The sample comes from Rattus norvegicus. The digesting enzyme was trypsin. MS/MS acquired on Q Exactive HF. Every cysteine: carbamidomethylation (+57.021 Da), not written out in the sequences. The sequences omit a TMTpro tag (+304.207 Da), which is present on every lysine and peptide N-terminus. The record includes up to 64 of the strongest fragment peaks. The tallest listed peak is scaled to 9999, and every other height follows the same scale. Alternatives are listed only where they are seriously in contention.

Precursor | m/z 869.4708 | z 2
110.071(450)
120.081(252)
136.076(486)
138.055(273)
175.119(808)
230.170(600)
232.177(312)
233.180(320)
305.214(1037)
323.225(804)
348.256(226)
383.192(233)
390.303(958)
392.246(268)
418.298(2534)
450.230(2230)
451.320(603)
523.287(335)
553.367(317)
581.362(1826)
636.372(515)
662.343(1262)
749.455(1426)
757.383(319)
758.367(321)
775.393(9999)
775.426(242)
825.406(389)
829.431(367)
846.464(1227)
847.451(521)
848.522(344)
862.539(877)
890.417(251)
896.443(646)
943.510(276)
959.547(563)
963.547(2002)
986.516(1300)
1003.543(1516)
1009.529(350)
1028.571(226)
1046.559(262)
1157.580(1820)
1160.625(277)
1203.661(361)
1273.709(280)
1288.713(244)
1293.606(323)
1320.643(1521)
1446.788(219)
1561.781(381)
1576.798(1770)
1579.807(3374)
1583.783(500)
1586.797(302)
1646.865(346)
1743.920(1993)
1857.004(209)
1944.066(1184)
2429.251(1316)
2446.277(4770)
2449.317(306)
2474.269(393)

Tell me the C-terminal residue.
Arginine (R)

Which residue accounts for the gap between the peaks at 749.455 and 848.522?
Delta = 99.067; match: valine (V) (residue mass 99.068).

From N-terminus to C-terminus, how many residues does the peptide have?
It contains 13 residues.

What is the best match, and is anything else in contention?
IYPAVDPLDSTSR
How sure: 99%

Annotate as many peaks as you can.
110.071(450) ?
120.081(252) ?
136.076(486) Y immonium
138.055(273) ?
175.119(808) y1+
230.170(600) ?
232.177(312) ?
233.180(320) ?
305.214(1037) cleaved tag
323.225(804) ?
348.256(226) ?
383.192(233) PAVD internal
390.303(958) a1+
392.246(268) ?
418.298(2534) b1+
450.230(2230) y4+
451.320(603) ?
523.287(335) ?
553.367(317) a2+
581.362(1826) b2+
636.372(515) ?
662.343(1262) ?
749.455(1426) b4+
757.383(319) y7-H2O+
758.367(321) y7-NH3+
775.393(9999) y7+
775.426(242) ?
825.406(389) ?
829.431(367) ?
846.464(1227) ?
847.451(521) ?
848.522(344) b5+
862.539(877) ?
890.417(251) y8+
896.443(646) ?
943.510(276) ?
959.547(563) ?
963.547(2002) b6+
986.516(1300) ?
1003.543(1516) ?
1009.529(350) ?
1028.571(226) ?
1046.559(262) ?
1157.580(1820) y11+
1160.625(277) ?
1203.661(361) ?
1273.709(280) ?
1288.713(244) b9+
1293.606(323) ?
1320.643(1521) y12+
1446.788(219) ?
1561.781(381) ?
1576.798(1770) ?
1579.807(3374) ?
1583.783(500) ?
1586.797(302) ?
1646.865(346) ?
1743.920(1993) ?
1857.004(209) ?
1944.066(1184) ?
2429.251(1316) ?
2446.277(4770) ?
2449.317(306) ?
2474.269(393) ?

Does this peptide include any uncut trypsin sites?
No site was missed.

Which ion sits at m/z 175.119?
The peak at m/z 175.119 is the ion y1+, which here means the last residue (R), charge 1+.

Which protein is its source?
ATP synthase F(1) complex catalytic subunit beta, mitochondrial (Atp5f1b, P10719), residues 394 to 406; number of other genes with the same peptide: 1.

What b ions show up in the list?
b1, b2, b4, b5, b6 and b9.